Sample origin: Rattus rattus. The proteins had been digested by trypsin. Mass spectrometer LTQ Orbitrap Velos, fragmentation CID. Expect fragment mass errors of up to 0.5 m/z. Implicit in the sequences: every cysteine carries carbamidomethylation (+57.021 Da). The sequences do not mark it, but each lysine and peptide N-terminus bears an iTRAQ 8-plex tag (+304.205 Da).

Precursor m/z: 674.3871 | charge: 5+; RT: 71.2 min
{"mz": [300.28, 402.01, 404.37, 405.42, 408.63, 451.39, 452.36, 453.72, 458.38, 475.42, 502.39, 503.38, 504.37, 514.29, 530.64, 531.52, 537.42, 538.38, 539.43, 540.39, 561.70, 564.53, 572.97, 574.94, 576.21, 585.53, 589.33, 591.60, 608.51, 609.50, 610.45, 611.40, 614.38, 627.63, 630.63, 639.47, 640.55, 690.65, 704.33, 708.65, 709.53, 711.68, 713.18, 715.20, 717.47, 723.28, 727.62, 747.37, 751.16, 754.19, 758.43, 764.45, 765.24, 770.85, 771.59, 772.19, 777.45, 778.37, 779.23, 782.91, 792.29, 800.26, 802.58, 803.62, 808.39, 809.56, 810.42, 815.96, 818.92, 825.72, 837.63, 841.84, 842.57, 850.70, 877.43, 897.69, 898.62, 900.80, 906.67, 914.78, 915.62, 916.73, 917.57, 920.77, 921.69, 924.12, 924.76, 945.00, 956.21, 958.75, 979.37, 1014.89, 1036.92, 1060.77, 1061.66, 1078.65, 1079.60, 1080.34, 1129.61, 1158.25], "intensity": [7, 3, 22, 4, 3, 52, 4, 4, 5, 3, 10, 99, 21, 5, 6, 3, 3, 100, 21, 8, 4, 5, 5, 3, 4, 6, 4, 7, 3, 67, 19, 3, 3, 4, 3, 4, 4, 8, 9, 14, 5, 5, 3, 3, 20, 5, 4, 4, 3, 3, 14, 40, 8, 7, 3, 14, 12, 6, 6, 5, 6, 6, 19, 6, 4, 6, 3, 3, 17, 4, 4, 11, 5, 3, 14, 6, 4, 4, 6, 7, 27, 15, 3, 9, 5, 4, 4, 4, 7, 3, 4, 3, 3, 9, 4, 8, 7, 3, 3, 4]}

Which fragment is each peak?
451.39 -> y1+, 538.38 -> y2+, 609.50 -> y3+, 708.65 -> y4+, 837.63 -> y5+, 764.45 -> y18+++, 818.92 -> y19+++, 404.37 -> b1+, 503.38 -> b2+, 802.58 -> b5+, 915.62 -> b6+, 1078.65 -> b7+, 475.42 -> a2+, 405.42 -> b1+ 13C, 452.36 -> y1+ 13C, 504.37 -> b2+ 13C, 539.43 -> y2+ 13C, 610.45 -> y3+ 13C, 709.53 -> y4+ 13C, 803.62 -> b5+ 13C, 916.73 -> b6+ 13C

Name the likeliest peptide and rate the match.
#1 VVPSDLYPLVLGFLRDNQLSEVASK, 99%